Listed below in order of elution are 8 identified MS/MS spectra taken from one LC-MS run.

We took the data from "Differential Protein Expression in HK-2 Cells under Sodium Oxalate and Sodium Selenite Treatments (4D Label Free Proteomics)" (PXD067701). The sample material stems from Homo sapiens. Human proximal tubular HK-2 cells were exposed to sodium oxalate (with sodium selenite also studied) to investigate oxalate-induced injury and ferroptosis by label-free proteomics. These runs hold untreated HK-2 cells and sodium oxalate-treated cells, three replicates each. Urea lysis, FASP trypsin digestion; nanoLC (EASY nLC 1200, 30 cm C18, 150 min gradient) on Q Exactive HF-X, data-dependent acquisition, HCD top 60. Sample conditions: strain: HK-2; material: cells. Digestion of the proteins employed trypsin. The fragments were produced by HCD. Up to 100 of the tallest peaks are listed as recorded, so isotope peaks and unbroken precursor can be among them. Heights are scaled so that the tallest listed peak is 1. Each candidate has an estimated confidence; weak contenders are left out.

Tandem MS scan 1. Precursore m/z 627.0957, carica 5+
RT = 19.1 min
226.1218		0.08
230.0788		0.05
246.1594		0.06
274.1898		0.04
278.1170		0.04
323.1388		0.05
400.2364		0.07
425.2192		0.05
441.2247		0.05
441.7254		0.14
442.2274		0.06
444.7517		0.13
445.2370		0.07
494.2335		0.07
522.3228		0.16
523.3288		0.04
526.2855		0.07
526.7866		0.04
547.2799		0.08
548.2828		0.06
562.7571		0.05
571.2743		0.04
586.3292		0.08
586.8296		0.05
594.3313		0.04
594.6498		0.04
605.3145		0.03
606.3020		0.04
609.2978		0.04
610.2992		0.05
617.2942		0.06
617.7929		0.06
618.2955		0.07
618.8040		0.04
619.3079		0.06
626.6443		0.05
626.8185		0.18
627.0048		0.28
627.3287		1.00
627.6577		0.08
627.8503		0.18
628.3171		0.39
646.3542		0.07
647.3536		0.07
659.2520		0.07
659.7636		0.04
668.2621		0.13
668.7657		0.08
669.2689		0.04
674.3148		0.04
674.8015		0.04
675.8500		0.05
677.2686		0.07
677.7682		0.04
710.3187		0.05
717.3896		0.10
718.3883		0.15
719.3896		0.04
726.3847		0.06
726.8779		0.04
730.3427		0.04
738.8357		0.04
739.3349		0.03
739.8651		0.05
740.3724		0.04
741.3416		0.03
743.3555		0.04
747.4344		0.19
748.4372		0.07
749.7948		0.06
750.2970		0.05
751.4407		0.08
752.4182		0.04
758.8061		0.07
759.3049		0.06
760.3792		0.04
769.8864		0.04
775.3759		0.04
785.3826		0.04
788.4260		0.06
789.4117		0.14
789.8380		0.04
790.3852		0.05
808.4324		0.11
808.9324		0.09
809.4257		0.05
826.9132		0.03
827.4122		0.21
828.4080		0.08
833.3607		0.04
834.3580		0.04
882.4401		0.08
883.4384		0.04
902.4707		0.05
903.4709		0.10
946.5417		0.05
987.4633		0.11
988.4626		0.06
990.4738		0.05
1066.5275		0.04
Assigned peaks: y4 522.3228, y4 isotope 523.3288, y10 2+ 586.3292, y10 2+ isotope 586.8296, b12-H2O 2+ 668.2621, b12-H2O 2+ isotope 668.7657, b12-H2O 2+ 2nd isotope 669.2689, b12 2+ 677.2686, b12 2+ isotope 677.7682, y6 747.4344, y6 isotope 748.4372, b13-H2O 2+ 749.7948, b13-H2O 2+ isotope 750.2970, b13 2+ 758.8061, b13 2+ isotope 759.3049, y14 2+ 808.4324, y14 2+ isotope 808.9324, y8 946.5417
Peptide call: EDSSGMHHENQTYPPYSPQAQPQPIHR 0.90
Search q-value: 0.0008 | Precursor neutral mass: 3130.442 Da

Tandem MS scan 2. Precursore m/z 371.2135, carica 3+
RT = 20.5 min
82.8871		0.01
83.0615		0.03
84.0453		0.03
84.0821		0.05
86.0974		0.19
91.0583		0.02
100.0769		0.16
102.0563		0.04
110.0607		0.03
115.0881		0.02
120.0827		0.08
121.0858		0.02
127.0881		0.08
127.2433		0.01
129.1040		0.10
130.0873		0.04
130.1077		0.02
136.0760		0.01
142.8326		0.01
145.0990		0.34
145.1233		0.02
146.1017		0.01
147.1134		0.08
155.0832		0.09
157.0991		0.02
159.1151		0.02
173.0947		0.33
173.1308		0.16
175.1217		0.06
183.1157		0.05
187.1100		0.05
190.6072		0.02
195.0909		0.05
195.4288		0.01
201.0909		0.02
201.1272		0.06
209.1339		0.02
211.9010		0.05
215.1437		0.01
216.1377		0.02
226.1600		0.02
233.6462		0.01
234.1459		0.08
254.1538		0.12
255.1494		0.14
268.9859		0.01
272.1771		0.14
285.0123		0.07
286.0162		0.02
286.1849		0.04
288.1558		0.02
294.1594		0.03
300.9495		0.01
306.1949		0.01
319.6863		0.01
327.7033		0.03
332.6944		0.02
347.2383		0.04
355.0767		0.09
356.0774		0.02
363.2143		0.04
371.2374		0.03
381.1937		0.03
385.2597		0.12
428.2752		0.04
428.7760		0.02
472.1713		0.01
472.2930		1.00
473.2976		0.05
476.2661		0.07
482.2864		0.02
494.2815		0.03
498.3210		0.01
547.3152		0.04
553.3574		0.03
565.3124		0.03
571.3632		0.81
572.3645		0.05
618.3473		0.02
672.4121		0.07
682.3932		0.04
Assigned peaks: E-H2O immonium 84.0453, K-NH3 immonium 84.0821, L/I immonium 86.0974, E immonium 102.0563, y1-H2O 129.1040, y1-NH3 130.0873, y1-H2O isotope 130.1077, y1 147.1134, b2 195.0909, y2-H2O 216.1377, y2 234.1459, b3 294.1594, y3 347.2383, b4 381.1937, y4 476.2661, b5 494.2815, y5 547.3152, b6 565.3124, y6 618.3473
Peptide call: GHVSLAAELSK 0.90
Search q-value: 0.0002 | Precursor neutral mass: 1110.619 Da

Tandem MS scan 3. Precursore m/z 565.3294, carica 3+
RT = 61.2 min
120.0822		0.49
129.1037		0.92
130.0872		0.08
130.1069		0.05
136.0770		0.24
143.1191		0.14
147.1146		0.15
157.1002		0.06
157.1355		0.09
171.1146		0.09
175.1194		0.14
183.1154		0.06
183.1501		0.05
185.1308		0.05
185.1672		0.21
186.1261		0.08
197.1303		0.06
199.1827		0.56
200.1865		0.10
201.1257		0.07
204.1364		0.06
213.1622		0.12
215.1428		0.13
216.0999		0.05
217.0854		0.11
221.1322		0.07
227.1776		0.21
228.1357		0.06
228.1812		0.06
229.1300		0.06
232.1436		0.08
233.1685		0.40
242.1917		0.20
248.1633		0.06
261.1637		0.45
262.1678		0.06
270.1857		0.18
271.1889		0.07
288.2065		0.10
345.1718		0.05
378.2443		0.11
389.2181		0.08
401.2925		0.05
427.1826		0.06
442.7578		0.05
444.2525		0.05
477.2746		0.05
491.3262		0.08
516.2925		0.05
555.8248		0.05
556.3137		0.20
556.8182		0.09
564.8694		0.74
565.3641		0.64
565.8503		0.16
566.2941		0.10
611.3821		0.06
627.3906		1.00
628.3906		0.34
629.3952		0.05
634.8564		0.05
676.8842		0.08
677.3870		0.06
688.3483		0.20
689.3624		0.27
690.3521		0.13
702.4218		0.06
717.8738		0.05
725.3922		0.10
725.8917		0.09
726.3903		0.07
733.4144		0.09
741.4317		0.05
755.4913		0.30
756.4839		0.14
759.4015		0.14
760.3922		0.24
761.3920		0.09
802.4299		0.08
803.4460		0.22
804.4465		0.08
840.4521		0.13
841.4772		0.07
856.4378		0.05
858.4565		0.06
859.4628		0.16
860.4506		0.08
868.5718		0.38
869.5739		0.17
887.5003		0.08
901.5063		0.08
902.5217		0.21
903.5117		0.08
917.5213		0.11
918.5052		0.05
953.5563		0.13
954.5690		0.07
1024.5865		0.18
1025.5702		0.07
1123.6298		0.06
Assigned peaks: y1-H2O 129.1037, y1-NH3 130.0872, y1-H2O isotope 130.1069, y1 147.1146, a2 199.1827, a2 isotope 200.1865, b2 227.1776, b2 isotope 228.1812, y2 248.1633, y8 2+ 477.2746, y5 611.3821, y13-H2O 2+ 725.3922, y13-H2O 2+ isotope 725.8917, y13-H2O 2+ 2nd isotope 726.3903, b7 741.4317, y7 840.4521, y8 953.5563, y9 1024.5865, y10 1123.6298
Peptide call: LIQSEVALNDLHLTK 0.90
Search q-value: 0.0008 | Precursor neutral mass: 1692.966 Da

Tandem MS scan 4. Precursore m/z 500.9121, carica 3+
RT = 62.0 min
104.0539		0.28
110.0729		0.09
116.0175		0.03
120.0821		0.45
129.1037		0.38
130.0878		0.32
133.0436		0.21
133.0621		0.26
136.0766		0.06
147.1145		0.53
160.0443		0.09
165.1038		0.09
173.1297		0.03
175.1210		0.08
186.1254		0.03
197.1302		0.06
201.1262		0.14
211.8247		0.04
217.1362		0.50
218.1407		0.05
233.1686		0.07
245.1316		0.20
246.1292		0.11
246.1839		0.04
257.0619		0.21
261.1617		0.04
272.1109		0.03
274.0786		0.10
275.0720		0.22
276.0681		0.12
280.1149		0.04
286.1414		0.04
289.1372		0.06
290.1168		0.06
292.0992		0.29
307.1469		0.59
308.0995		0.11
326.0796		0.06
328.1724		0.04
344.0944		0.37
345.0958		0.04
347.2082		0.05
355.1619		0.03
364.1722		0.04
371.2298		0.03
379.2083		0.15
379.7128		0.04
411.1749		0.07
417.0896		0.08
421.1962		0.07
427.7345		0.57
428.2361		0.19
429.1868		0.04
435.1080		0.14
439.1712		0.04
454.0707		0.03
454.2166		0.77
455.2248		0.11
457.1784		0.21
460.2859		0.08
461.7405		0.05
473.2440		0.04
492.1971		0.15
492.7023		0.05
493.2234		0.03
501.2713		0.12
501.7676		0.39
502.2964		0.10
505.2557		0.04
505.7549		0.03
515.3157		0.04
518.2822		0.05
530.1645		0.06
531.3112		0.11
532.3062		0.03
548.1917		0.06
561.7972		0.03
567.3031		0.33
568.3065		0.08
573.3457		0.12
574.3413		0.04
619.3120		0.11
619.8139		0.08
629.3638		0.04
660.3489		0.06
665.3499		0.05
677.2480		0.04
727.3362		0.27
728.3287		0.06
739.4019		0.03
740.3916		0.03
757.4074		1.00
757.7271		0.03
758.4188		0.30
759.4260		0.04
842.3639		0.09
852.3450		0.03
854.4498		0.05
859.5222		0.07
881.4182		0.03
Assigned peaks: M immonium 104.0539, H immonium 110.0729, y1 133.0621, a2 201.1262, b8 2+ 461.7405, b9 2+ 518.2822, b10 2+ 561.7972, b11 2+ 619.3120, b11 2+ isotope 619.8139
Peptide call: DIKDEIAHISDMN 0.90
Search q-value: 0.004 | Precursor neutral mass: 1499.714 Da

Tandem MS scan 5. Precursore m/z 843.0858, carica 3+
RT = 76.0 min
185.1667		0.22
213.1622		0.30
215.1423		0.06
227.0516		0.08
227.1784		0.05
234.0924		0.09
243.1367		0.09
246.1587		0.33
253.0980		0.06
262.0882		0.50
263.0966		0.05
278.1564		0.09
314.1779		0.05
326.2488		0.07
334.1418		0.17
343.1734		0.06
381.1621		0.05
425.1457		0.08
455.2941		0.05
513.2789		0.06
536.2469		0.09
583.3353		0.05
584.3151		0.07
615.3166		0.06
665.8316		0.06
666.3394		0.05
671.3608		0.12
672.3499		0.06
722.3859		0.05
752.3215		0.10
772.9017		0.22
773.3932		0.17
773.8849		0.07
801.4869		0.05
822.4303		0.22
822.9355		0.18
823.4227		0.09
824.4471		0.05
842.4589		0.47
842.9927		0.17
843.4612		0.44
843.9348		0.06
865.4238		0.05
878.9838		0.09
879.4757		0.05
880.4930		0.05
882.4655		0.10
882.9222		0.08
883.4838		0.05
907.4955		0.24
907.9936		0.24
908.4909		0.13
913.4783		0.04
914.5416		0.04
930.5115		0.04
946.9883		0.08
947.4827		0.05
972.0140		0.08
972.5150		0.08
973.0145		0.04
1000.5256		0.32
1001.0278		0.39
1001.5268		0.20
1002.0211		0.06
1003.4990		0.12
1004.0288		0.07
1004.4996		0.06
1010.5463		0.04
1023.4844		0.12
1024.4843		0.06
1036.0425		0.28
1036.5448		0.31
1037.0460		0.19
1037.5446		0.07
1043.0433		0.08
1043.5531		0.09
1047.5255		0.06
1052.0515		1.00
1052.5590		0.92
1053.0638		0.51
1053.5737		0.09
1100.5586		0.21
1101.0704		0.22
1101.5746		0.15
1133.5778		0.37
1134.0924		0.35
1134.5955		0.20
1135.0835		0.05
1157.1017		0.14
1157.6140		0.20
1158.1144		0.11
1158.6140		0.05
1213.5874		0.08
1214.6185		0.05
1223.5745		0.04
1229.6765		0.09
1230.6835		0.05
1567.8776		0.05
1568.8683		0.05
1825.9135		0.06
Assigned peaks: a2 234.0924, b2 262.0882, y2 278.1564, b3 425.1457, y4 536.2469, y6 752.3215, b15-NH3 2+ 823.4227, y16 2+ 882.4655, y17 2+ 946.9883, y17 2+ isotope 947.4827, y18 2+ 1003.4990, y9 1023.4844, y9 isotope 1024.4843, y19-H2O 2+ 1043.0433, y19-H2O 2+ isotope 1043.5531, y19 2+ 1052.0515, y19 2+ isotope 1052.5590, y19 2+ 2nd isotope 1053.0638, y19 2+ 3rd isotope 1053.5737, y20 2+ 1133.5778, y21 2+ 1213.5874, y11 1223.5745
Peptide call: TC(+57.02)YPLESRPSLSLGTITDEEMK 0.90
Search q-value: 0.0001 | Precursor neutral mass: 2526.236 Da

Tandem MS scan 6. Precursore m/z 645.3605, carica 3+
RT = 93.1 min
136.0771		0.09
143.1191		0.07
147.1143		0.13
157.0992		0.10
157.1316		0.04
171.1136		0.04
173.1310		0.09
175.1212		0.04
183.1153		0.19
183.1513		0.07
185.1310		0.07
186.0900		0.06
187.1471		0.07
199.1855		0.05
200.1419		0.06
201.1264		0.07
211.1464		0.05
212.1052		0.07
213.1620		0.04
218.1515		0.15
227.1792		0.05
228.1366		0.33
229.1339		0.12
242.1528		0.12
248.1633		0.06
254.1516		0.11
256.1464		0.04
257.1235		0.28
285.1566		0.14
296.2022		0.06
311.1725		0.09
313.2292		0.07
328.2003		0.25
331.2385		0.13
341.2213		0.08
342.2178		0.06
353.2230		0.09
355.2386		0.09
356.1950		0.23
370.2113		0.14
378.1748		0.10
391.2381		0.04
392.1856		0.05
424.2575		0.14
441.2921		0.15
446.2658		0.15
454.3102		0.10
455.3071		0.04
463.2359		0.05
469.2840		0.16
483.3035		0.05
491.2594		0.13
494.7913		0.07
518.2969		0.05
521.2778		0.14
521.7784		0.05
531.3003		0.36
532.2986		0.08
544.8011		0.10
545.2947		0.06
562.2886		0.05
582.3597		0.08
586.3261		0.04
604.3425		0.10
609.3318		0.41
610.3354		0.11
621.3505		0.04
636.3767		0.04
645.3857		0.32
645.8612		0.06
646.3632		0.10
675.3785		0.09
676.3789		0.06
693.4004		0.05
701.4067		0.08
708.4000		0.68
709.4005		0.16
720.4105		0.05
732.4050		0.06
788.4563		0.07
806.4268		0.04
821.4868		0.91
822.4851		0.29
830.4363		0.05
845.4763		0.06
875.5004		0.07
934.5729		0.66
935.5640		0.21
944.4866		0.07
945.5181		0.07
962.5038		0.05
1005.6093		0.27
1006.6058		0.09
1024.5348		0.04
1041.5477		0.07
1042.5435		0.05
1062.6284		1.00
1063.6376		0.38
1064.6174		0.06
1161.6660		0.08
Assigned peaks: y1 147.1143, y2 248.1633, b5-NH3 518.2969, y9 2+ 521.2778, y9 2+ isotope 521.7784, y4 531.3003, y4 isotope 532.2986, b6 636.3767, b7 693.4004, y6 701.4067, b9-H2O 875.5004, y8 944.4866, y9 1041.5477, y9 isotope 1042.5435
Peptide call: QPPLVTGISPNEGIPWTK 0.90
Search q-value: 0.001 | Precursor neutral mass: 1933.060 Da
Probably mixed in: GAVGALLVYDIAK (2+), giving y2 218.1515, b3 228.1366, b4 285.1566, y3 331.2385, b5 356.1950, y4 446.2658, b6 469.2840, y5 609.3318, y6 708.4000, y7 821.4868, y8 934.5729, y9 1005.6093, y10 1062.6284

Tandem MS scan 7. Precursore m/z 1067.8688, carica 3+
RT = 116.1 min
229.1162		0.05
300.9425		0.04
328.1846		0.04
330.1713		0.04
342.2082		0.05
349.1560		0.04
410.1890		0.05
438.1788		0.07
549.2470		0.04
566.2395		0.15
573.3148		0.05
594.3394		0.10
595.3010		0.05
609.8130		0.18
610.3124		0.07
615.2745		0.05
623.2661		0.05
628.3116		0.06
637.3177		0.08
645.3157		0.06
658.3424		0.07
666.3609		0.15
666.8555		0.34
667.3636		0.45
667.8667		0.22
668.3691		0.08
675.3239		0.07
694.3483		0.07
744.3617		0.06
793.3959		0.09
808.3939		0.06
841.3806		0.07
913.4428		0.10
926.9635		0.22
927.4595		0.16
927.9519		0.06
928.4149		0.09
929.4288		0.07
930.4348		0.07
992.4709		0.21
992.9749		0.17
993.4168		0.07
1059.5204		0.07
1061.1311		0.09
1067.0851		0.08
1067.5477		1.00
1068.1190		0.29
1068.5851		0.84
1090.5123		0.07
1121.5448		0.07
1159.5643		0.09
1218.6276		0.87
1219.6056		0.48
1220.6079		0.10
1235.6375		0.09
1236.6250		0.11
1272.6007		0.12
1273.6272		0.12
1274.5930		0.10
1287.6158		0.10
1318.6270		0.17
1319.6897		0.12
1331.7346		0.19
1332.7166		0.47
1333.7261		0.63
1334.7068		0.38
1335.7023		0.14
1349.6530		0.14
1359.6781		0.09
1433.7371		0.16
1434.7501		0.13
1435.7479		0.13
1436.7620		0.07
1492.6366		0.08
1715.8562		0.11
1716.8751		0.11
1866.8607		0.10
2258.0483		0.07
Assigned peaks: b4 438.1788, b5 566.2395, y4 594.3394, y10 2+ 609.8130, y10 2+ isotope 610.3124, b6 623.2661, b11-H2O 2+ 628.3116, b11 2+ 637.3177, y11 2+ 675.3239, y13 2+ 808.3939, b16 2+ 926.9635, b16 2+ isotope 927.4595, b17 2+ 992.4709, b17 2+ isotope 992.9749, y9 1121.5448, b10 1159.5643, y10 1218.6276, b11 1273.6272, y11 1349.6530, b15 1715.8562
Peptide call: ANDHQGFYLLNSIIEHMPPESVDQYRK 0.90
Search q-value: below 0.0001 | Precursor neutral mass: 3200.585 Da

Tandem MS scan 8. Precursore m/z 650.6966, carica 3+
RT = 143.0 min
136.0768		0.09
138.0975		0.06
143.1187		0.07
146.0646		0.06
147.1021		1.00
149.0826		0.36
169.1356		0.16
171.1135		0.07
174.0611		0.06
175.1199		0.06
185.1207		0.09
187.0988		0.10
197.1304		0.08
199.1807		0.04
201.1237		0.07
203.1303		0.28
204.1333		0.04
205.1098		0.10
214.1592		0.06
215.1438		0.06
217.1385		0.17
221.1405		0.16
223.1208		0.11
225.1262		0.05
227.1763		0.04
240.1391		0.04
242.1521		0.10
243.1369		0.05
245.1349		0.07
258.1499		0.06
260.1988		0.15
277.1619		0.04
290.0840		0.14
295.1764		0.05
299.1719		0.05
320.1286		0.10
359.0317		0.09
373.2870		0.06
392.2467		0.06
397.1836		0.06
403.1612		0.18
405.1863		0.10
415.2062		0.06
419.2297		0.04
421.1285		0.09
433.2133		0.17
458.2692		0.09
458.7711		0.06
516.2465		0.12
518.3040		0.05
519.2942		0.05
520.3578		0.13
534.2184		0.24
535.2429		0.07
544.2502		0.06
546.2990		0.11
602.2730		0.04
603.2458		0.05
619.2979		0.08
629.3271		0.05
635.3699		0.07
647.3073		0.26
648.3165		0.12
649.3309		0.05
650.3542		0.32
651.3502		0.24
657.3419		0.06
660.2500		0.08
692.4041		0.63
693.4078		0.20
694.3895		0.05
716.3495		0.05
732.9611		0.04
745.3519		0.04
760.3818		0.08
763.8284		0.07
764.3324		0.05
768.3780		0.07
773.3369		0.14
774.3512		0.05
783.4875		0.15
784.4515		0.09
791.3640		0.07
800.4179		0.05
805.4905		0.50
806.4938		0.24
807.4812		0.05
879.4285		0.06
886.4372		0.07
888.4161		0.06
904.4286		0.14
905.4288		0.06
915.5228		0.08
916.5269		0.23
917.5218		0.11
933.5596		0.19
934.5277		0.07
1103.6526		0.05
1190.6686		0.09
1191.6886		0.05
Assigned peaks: a2 217.1385, b2 245.1349, y2 260.1988, GLQ internal 299.1719, GDF internal 320.1286, y3 373.2870, LGDF internal 433.2133, y8-H2O 2+ 458.2692, y8-H2O 2+ isotope 458.7711, y4 520.3578, b4 534.2184, a5 619.2979, y5 635.3699, b5 647.3073, b5 isotope 648.3165, y6 692.4041, y6 isotope 693.4078, b6 760.3818, y7 805.4905, y7 isotope 806.4938, b8-H2O 886.4372, b8 904.4286, b8 isotope 905.4288, y8-H2O 915.5228, y8-NH3 916.5269, y8 933.5596, y10 1103.6526, y11 1190.6686
Peptide call: IMC(+57.02)EILSGLQLGDFLIK 0.99
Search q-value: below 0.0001 | Precursor neutral mass: 1949.068 Da